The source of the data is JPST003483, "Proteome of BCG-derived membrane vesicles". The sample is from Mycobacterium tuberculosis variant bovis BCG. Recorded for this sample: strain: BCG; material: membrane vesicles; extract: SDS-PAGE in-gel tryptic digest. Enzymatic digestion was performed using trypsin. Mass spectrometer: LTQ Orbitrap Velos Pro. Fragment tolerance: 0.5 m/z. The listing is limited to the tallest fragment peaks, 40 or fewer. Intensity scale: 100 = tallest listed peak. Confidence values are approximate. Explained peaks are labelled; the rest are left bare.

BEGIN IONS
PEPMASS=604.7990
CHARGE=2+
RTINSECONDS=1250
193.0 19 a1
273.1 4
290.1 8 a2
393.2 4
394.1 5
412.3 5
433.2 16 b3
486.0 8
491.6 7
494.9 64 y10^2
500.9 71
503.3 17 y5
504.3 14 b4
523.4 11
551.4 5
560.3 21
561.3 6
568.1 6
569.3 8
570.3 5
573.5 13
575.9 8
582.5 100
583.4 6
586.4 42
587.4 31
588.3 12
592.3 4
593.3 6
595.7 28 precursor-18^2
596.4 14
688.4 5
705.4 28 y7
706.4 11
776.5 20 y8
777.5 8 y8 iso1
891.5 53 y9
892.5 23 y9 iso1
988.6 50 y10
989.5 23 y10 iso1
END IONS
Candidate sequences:
- [Carbamidomethyl]-YPDATTGTAVR | 85%
- anything else | 15%
Modifications: carbamidomethylation on the N-terminus; Formula: C51H81N15O19; Intensity explained: 47%; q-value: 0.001; Species: Mycobacterium tuberculosis; Residues whose order the peaks leave open: G7-R11